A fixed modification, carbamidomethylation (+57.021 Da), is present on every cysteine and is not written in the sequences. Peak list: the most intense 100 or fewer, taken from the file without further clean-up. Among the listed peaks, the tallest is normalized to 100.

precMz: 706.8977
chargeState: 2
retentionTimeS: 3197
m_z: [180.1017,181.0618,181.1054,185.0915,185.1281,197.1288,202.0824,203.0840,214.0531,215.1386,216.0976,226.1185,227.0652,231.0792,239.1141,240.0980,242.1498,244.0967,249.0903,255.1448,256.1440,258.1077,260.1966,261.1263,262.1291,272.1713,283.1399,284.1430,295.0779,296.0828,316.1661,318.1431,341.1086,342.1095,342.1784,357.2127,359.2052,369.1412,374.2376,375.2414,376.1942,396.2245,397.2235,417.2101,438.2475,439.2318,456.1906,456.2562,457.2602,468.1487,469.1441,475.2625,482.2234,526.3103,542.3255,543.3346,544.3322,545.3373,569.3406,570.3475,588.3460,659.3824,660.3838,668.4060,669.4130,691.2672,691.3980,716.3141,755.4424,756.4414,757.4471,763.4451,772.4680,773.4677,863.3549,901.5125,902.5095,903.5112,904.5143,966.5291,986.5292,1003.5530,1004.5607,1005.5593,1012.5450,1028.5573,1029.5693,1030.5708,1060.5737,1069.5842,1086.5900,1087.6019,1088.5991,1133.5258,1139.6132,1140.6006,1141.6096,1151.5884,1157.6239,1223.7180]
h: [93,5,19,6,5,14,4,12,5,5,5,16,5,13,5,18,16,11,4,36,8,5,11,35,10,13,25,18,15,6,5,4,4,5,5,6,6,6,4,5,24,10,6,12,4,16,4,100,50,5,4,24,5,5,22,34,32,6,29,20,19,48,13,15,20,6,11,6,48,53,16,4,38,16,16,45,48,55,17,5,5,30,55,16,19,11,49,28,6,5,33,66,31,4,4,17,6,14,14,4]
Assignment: AALQQELALVSNR
Match confidence: near certain
Molecular formula: C60H105N19O20
Mass error: +1.8 ppm
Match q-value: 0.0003
Protein match: Dynein regulatory complex protein 9 (LMXM_36_4150, E9ATJ9)
Location: 208-220
Species: Leishmania mexicana
Order not fixed by the main ion series: A1-L3, S11-R13
Fragment matches:
376.1942	y3
475.2625	y4
588.3460	y5
659.3824	y6
772.4680	y7
901.5125	y8
1029.5693	y9
1157.6239	y10
755.4424	y7-NH3
1012.5450	y9-NH3
1139.6132	y10-H2O
1140.6006	y10-NH3
660.3838	y6 M+1
773.4677	y7 M+1
1030.5708	y9 M+1
1141.6096	y10-NH3 M+1
Likely co-fragmented peptide: IM[Oxidation]M[Oxidation]TFSVIPSPR (2+, m/z 705.86): b2 261.1263, y2 272.1713, y3 359.2052, y4 456.2562, y5 569.3406, y6 668.4060, y8 902.5095, y9 1003.5530

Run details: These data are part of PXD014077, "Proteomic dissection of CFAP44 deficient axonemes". Sampled organism(s): Leishmania mexicana MHOM/GT/2001/U1103. Experimental condition: strain: MHOM/GT/2001/U1103 Cas9 T7; material: flagellar skeletons (axonemes) of promastigotes; genotype: parental (Cas9 T7); extract: detergent- and salt-insoluble flagellar skeleton fraction. Digestion of the proteins employed trypsin. Precursors were fragmented using HCD; instrument: Q Exactive.